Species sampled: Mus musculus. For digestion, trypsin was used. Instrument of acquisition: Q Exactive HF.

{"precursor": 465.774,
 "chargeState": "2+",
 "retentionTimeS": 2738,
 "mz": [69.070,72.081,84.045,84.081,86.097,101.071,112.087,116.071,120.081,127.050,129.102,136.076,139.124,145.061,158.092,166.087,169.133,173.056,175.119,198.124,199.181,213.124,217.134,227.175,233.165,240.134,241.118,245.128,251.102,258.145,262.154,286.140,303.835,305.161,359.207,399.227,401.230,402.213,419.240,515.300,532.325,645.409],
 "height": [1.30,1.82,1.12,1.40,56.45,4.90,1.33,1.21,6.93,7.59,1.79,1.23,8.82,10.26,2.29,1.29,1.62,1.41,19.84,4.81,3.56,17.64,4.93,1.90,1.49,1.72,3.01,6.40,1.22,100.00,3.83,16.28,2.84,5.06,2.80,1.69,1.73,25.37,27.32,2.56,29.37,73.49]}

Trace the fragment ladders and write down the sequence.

The precursor, m/z 465.774 with charge state 2+, has neutral mass 929.533 Da.

The y series goes from the C-terminus, and its starting value is water plus a proton (19.018):
y1 175.119: +156.101 = R
y3 419.240: +244.121 = maybe F + P, or L/I + M; order not shown
y4 532.325: +113.085 = L/I
y5 645.409: +113.084 = L/I
Gap between the last y ion and the whole peptide (MH+): 285.13 = maybe E + R, or V + W; order not shown

For the b series, read from the N-terminus and start from a proton (1.007):
b1 173.056: +172.049 = D with the terminal +57.02
b2 286.140: +113.084 = L/I
b3 399.227: +113.087 = L/I

These steps get as far as [Carbamidomethyl]-DLLL[244.121]R, leaving the gaps open. Each L may be isoleucine.

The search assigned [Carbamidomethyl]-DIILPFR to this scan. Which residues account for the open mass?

244.121 Da is PF, whose residues add up to 244.121.
Total: 929.533 Da calculated, 929.533 Da from the precursor.

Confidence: probable, 85%
Fragment ions: imm(L/I) (86.097), imm(R-NH3) (112.087), imm(F) (120.081), a1 (145.061), y1-NH3 (158.092), b1 (173.056), y1 (175.119), internal-II-CO (199.181), internal-PF-CO (217.134), internal-II (227.175), internal-PF (245.128), a2 (258.145), b2 (286.140), y2-NH3 (305.161), b3 (399.227), y3-H2O (401.230), y3-NH3 (402.213), y3 (419.240), y4-NH3 (515.300), y4 (532.325), y5 (645.409)